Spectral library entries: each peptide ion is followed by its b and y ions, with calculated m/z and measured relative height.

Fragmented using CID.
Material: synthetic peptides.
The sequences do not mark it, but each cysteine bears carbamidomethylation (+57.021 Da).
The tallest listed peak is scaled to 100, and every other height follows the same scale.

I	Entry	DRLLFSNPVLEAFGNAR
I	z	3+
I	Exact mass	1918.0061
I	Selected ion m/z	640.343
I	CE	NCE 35
209.114 ... 1 "y4++"
246.156 ... 4 "y2"
272.135 ... 1 "b2"
282.648 ... 1 "y5++"
360.199 ... 13 "y3"
382.688 ... 3 "y7++"
417.220 ... 79 "y4"
439.230 ... 10 "y8++"
472.253 ... 18 "b8++"
498.303 ... 4 "b4"
521.788 ... 36 "b9++"
537.291 ... 11 "y10++"
564.289 ... 74 "y5"
578.330 ... 35 "b10++"
594.312 ... 2 "y11++"
635.326 ... 25 "y6"
645.372 ... 2 "b5"
678.370 ... 100 "b12++"
711.362 ... 3 "y13++"
732.404 ... 2 "b6"
751.904 ... 48 "b13++"
764.369 ... 35 "y7"
767.904 ... 1 "y14++"
780.414 ... 24 "b14++"
824.446 ... 1 "y15++"
837.436 ... 9 "b15++"
846.447 ... 20 "b7"
872.954 ... 11 "b16++"
877.453 ... 41 "y8"
943.500 ... 1 "b8"
976.521 ... 1 "y9"
1042.568 ... 14 "b9"
1073.574 ... 1 "y10"
1155.652 ... 4 "b10"
1284.695 ... 1 "b11"
1355.732 ... 1 "b12"
//

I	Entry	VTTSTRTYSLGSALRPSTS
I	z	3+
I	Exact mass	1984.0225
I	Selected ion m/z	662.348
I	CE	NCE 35
201.123 ... 1 "b2"
207.098 ... 1 "y2"
274.145 ... 1 "y5++"
294.130 ... 1 "y3"
302.171 ... 1 "b3"
366.206 ... 1 "y7++"
374.203 ... 1 "b7++"
389.203 ... 1 "b4"
391.182 ... 21 "y4"
409.722 ... 1 "y8++"
438.233 ... 2 "y9++"
455.735 ... 1 "b8++"
490.251 ... 1 "b5"
494.775 ... 1 "y10++"
499.251 ... 1 "b9++"
538.291 ... 2 "y11++"
547.283 ... 14 "y5"
555.793 ... 5 "b10++"
584.304 ... 5 "b11++"
627.820 ... 6 "b12++"
646.352 ... 2 "b6"
663.338 ... 1 "b13++"
670.346 ... 1 "y13++"
719.880 ... 8 "b14++"
731.405 ... 4 "y7"
747.400 ... 1 "b7"
748.397 ... 1 "y14++"
797.931 ... 100 "b15++"
798.921 ... 16 "y15++"
818.437 ... 4 "y8"
842.437 ... 3 "y16++"
846.457 ... 1 "b16++"
875.458 ... 7 "y9"
889.973 ... 3 "b17++"
892.961 ... 7 "y17++"
910.463 ... 1 "b8"
940.497 ... 8 "b18++"
943.484 ... 1 "y18++"
988.542 ... 1 "y10"
997.495 ... 2 "b9"
1075.574 ... 1 "y11"
1110.579 ... 1 "b10"
1167.600 ... 1 "b11"
1238.638 ... 1 "y12"
1254.632 ... 1 "b12"
1325.670 ... 1 "b13"
//

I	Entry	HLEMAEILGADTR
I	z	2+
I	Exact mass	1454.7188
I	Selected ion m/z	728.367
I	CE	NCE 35
251.150 ... 26 "b2"
276.167 ... 46 "y2"
356.160 ... 6 "b6++"
373.214 ... 6 "y7++"
380.193 ... 11 "b3"
391.194 ... 7 "y3"
462.231 ... 9 "y4"
469.244 ... 10 "b8++"
473.254 ... 6 "y9++"
511.233 ... 17 "b4"
519.252 ... 47 "y5"
533.273 ... 6 "b10++"
538.774 ... 9 "y10++"
582.270 ... 34 "b5"
603.295 ... 7 "y11++"
632.336 ... 44 "y6"
641.311 ... 13 "b12++"
711.313 ... 100 "b6"
745.420 ... 20 "y7"
824.397 ... 38 "b7"
874.463 ... 34 "y8"
937.481 ... 51 "b8"
945.500 ... 37 "y9"
994.503 ... 22 "b9"
1065.540 ... 13 "b10"
1076.541 ... 49 "y10"
1180.567 ... 56 "b11"
1205.583 ... 97 "y11"
1281.614 ... 13 "b12"
1318.667 ... 17 "y12"
//

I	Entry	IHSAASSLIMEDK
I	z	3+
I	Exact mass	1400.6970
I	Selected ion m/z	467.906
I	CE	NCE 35
147.113 ... 1 "y1"
169.595 ... 1 "b3++"
196.095 ... 1 "y3++"
205.113 ... 1 "b4++"
240.632 ... 1 "b5++"
251.150 ... 1 "b2"
261.615 ... 6 "y4++"
262.140 ... 6 "y2"
318.157 ... 43 "y5++"
327.664 ... 4 "b7++"
338.182 ... 1 "b3"
374.699 ... 8 "y6++"
384.206 ... 51 "b8++"
391.182 ... 16 "y3"
409.219 ... 2 "b4"
418.215 ... 10 "y7++"
440.748 ... 72 "b9++"
461.731 ... 11 "y8++"
480.257 ... 3 "b5"
497.250 ... 4 "y9++"
506.268 ... 15 "b10++"
522.223 ... 100 "y4"
567.289 ... 5 "b6"
570.790 ... 8 "b11++"
576.284 ... 3 "y11++"
628.303 ... 9 "b12++"
635.307 ... 86 "y5"
644.814 ... 2 "y12++"
654.321 ... 16 "b7"
748.391 ... 6 "y6"
767.405 ... 39 "b8"
835.423 ... 1 "y7"
880.489 ... 5 "b9"
922.455 ... 1 "y8"
1011.529 ... 1 "b10"
//

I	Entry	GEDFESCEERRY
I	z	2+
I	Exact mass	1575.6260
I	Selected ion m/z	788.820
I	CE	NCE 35
302.098 ... 3 "b3"
338.182 ... 3 "y2"
449.167 ... 1 "b4"
456.703 ... 1 "y6++"
494.283 ... 14 "y3"
500.219 ... 28 "y7++"
564.741 ... 1 "y8++"
578.209 ... 2 "b5"
620.233 ... 2 "b10++"
623.326 ... 6 "y4"
638.275 ... 100 "y9++"
665.241 ... 1 "b6"
695.788 ... 37 "y10++"
698.283 ... 11 "b11++"
752.369 ... 1 "y5"
760.310 ... 1 "y11++"
825.272 ... 1 "b7"
912.399 ... 1 "y6"
954.315 ... 2 "b8"
999.431 ... 1 "y7"
1083.357 ... 3 "b9"
1128.474 ... 1 "y8"
1239.458 ... 3 "b10"
//